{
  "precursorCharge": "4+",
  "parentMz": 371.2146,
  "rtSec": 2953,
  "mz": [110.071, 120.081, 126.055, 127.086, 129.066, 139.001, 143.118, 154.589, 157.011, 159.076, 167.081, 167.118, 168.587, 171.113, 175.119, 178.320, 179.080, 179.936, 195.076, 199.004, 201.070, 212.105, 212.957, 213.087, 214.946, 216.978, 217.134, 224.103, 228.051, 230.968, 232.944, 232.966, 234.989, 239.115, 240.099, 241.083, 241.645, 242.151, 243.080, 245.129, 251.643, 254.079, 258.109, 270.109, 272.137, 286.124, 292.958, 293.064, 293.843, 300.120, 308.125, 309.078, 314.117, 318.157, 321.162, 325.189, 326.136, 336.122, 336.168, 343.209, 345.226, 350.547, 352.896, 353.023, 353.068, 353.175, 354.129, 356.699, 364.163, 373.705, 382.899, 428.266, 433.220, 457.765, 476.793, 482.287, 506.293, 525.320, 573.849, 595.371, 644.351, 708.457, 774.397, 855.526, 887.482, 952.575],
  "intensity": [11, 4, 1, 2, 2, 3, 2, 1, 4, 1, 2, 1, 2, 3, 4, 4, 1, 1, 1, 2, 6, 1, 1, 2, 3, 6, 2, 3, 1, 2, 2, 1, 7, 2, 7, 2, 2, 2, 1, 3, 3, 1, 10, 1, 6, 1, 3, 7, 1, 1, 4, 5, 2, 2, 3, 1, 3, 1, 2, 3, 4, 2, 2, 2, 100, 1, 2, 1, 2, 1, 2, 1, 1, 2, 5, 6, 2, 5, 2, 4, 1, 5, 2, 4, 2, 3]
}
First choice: PTHPPPFLLHAVR (prob. 99%)
PTMs: none | Monoisotopic mass: 1480.8303 Da | Error: -0.7 ppm | Share of listed intensity explained: 23% | Protein match: Mitochondrial K+-H+ exchange-related-domain containing protein (FGENESH: predicted gene_15.108, A0A0K3CUL2) | Protein positions: 22-34 | Neutral mass: 1480.829 Da | Peptide ends: one end was not made by the enzyme | Order taken from the database: P1-H3, A11-V12
Peaks accounted for:
imm H	110.071
imm F	120.081
b3++	168.587
a2	171.113
y1	175.119
y4++	241.645
b3-H2O	318.157
b3	336.168
y3	345.226
y9+++	350.547
y10+++	382.899
y7++	428.266
b4	433.220
y8++	476.793
y4	482.287
y9++	525.320
y10++	573.849
y5	595.371
y6	708.457
b7	774.397
y7	855.526
b8	887.482
y8	952.575

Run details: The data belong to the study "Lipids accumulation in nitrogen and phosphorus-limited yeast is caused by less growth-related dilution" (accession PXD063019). Species in the dataset: Yarrowia lipolytica and Rhodotorula toruloides. Conditions of this sample: strain: IFO0880; material: cells; method: label-free data-dependent acquisition, Orbitrap Fusion Lumos. The peptides result from digestion with trypsin. MS/MS fragmentation: HCD.